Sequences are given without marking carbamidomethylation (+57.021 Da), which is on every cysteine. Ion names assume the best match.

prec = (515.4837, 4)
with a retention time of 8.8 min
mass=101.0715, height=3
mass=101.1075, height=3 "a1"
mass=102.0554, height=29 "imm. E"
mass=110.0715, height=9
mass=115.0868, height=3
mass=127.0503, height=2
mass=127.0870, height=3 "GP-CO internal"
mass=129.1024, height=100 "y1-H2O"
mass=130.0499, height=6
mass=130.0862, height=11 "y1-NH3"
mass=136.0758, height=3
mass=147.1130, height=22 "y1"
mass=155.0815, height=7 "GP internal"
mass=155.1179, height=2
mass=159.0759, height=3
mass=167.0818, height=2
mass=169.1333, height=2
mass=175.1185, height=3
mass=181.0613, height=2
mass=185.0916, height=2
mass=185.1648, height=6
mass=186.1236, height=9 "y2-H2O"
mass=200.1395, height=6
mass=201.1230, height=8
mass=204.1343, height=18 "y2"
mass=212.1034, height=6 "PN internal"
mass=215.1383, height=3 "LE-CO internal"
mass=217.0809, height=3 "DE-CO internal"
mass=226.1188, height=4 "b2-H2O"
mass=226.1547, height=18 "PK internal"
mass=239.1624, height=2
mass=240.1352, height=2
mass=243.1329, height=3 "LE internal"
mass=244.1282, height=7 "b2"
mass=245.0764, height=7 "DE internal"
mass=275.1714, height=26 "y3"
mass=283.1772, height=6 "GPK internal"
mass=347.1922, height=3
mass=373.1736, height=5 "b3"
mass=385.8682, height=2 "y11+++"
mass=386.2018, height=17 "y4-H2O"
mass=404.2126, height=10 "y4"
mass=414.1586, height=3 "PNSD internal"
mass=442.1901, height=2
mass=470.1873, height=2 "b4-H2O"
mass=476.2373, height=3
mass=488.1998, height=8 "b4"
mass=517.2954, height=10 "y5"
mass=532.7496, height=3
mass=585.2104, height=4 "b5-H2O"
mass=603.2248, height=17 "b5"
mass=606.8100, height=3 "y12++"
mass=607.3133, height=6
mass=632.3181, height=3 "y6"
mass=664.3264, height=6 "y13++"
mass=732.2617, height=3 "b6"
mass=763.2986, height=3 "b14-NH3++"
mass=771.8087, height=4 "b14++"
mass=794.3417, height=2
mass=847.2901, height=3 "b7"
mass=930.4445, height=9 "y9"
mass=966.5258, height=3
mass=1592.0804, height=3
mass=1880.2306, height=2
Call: KDEDDEN(deam)GPKPNSDLEAGK
Confidence: 0.99
Chemical formula: C83H131N23O38; Calculated monoisotopic mass: 2057.9025 Da; Mass error: +1.5 ppm; Explained intensity: 81%; Protein: Sodium channel protein type 2 subunit alpha (SCN2A, Q99250); Protein's organism: Homo sapiens

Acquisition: The sample derives from Homo sapiens. The sample: run type: fraction series; material: post-mortem brain tissue; clinical group: dementia; fraction: ERLIC fraction 18. Peptides were produced with trypsin as the protease. Ion dissociation was performed by HCD.